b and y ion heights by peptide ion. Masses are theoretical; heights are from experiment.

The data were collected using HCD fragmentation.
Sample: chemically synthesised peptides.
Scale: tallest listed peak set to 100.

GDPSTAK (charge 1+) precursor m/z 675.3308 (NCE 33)
  147.11 [4] = y1
  218.15 [8] = y2
  270.11 [2] = b3
  319.20 [14] = y3
  357.14 [1] = b4
  406.23 [6] = y4
  458.19 [5] = b5
  503.28 [100] = y5
  529.23 [6] = b6

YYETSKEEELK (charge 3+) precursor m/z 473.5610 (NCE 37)
  147.11 [100] = y1
  260.20 [92] = y2
  327.13 [12] = b2
  388.21 [13] = y6++
  389.24 [16] = y3
  431.73 [20] = y7++
  482.25 [29] = y8++
  518.28 [29] = y4
  546.77 [12] = y9++
  628.31 [9] = y10++
  647.32 [49] = y5
  775.42 [25] = y6
  862.45 [33] = y7
  963.50 [33] = y8
  1092.54 [8] = y9

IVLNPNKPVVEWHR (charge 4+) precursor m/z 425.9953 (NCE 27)
  175.12 [9] = y1
  213.16 [30] = b2
  249.63 [4] = y3++
  312.18 [6] = y2
  314.15 [3] = y4++
  363.69 [3] = y5++
  421.23 [29] = y10+++
  459.25 [13] = y11+++
  461.75 [10] = y7++
  488.30 [2] = b9++
  496.94 [5] = y12+++
  498.26 [15] = y3
  525.80 [9] = y8++
  582.82 [10] = y9++
  627.30 [17] = y4
  631.34 [100] = y10++
  688.37 [35] = y11++
  726.37 [11] = y5
  744.91 [7] = y12++
  825.44 [4] = y6
  922.49 [48] = y7
  1050.58 [4] = y8
  1164.63 [2] = y9

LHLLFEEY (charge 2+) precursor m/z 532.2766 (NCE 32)
  182.08 [100] = y1
  251.15 [37] = b2
  311.12 [6] = y2
  364.23 [59] = b3
  477.32 [27] = b4
  624.39 [22] = b5
  753.43 [27] = b6
  882.47 [15] = b7

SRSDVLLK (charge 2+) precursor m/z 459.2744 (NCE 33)
  147.11 [50] = y1
  244.14 [1] = b2
  260.20 [24] = y2
  373.28 [2] = y3
  446.20 [46] = b4
  472.35 [3] = y4
  545.27 [77] = b5
  658.35 [100] = b6
  674.41 [3] = y6
  771.44 [33] = b7

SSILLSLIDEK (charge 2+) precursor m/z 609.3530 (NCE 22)
  147.11 [4] = y1
  175.07 [11] = b2
  276.16 [7] = y2
  288.16 [52] = b3
  391.18 [24] = y3
  401.24 [53] = b4
  465.78 [3] = y8++
  504.27 [19] = y4
  514.32 [26] = b5
  522.32 [25] = y9++
  565.84 [1] = y10++
  601.36 [6] = b6
  617.35 [19] = y5
  704.38 [100] = y6
  714.44 [4] = b7
  817.47 [91] = y7
  827.52 [5] = b8
  930.55 [65] = y8
  942.55 [1] = b9
  1043.63 [12] = y9

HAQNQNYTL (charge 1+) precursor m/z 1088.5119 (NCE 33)
  209.10 [100] = b2
  337.16 [40] = b3
  451.20 [51] = b4
  579.26 [42] = b5
  693.31 [53] = b6
  856.37 [42] = b7

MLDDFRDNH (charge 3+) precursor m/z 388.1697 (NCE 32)
  156.08 [100] = y1
  245.13 [5] = b2
  270.12 [27] = y2
  344.66 [78] = y5++
  385.15 [9] = y3
  402.18 [29] = y6++
  459.69 [26] = y7++
  516.23 [31] = y8++
  541.25 [9] = y4
  688.32 [33] = y5
  803.34 [16] = y6
  918.37 [35] = y7

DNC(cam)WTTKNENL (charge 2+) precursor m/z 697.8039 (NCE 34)
  132.10 [16] = y1
  230.08 [69] = b2
  246.14 [25] = y2
  390.11 [100] = b3
  489.23 [5] = y4
  576.19 [6] = b4
  583.27 [5] = y9++
  617.33 [25] = y5
  677.23 [8] = b5
  718.37 [29] = y6
  819.42 [34] = y7
  1005.50 [15] = y8
  1020.42 [9] = b8
  1149.46 [11] = b9
  1165.53 [4] = y9

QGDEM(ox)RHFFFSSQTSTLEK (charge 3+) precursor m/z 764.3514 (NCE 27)
  147.11 [41] = y1
  276.16 [29] = y2
  389.24 [18] = y3
  435.68 [24] = b7++
  490.29 [6] = y4
  509.21 [53] = b8++
  577.32 [18] = y5
  582.75 [71] = b9++
  656.28 [24] = b10++
  678.37 [29] = y6
  699.80 [24] = b11++
  711.35 [6] = y12++
  806.43 [12] = y7
  857.87 [6] = b14++
  870.35 [18] = b7
  893.46 [47] = y8
  980.49 [100] = y9
  995.97 [18] = y16++
  1008.45 [6] = b17++
  1053.48 [6] = y17++
  1072.97 [18] = b18++
  1127.56 [82] = y10
  1274.63 [41] = y11
  1421.69 [6] = y12

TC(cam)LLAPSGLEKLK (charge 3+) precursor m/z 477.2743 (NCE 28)
  147.11 [5] = y1
  260.20 [3] = y2
  262.09 [46] = b2
  315.71 [3] = y5++
  344.22 [5] = y6++
  375.17 [19] = b3
  387.74 [1] = y7++
  388.29 [4] = y3
  436.27 [100] = y8++
  471.78 [47] = y9++
  488.25 [9] = b4
  517.33 [12] = y4
  528.33 [19] = y10++
  559.29 [17] = b5
  584.87 [39] = y11++
  630.42 [5] = y5
  664.88 [10] = y12++
  687.44 [18] = y6
  774.47 [23] = y7
  800.40 [3] = b8
  871.52 [41] = y8
  942.56 [17] = y9
  1055.65 [3] = y10